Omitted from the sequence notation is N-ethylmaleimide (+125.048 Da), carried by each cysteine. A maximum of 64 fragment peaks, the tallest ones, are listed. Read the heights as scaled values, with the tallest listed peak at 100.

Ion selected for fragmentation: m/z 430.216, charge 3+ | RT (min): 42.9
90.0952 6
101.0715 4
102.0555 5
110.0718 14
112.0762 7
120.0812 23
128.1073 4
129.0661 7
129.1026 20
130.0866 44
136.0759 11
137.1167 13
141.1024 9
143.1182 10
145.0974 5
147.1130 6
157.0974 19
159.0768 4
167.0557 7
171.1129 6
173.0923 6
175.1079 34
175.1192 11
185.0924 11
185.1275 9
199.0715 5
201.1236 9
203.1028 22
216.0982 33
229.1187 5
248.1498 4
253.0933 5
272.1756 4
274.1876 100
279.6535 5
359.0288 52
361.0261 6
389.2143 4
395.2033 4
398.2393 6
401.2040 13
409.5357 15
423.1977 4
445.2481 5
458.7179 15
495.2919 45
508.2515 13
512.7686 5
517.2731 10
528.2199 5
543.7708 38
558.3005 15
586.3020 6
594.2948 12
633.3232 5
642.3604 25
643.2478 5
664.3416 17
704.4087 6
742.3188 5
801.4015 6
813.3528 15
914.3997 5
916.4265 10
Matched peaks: 175.12 y(1)+; 274.19 y(2)+; 389.21 y(3)+; 517.27 y(4)+; 664.34 y(5)+; 801.40 y(6)+; 401.20 y(6)++; 916.43 y(7)+; 458.72 y(7)++; 508.25 y(8)++; 543.77 y(9)++; 594.29 y(10)++; 203.10 b(2)+; 185.09 b(2)-H2O+; 175.11 a(2)+; 143.12 int. AV-CO; 145.10 int. TA-CO; 171.11 int. AV; 173.09 int. TA; 253.09 int. DH; 423.20 int. AVDH; 528.22 int. DHFQ; 101.07 imm. Q; 110.07 imm. H; 120.08 imm. F
First choice: TTAVDHFQDVR - 0.99
Mods: none
Theoretical neutral mass: 1287.6208 Da
Explained intensity: 46%
Bonds covered: 10 of 10
Residues the ladder does not order: none

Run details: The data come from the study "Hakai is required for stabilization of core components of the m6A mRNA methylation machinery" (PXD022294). Material from Drosophila melanogaster was analysed. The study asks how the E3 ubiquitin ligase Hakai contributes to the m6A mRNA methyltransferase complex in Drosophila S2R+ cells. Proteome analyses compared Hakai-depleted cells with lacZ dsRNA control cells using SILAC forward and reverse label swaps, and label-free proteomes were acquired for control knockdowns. Recorded for this sample: strain: S2R+; material: cells; silac mix: Hakai knockdown (heavy) vs lacZ control knockdown (light), forward. Enzymatic digestion was performed using trypsin. The spectra come from Q Exactive Plus, and fragmentation was by HCD.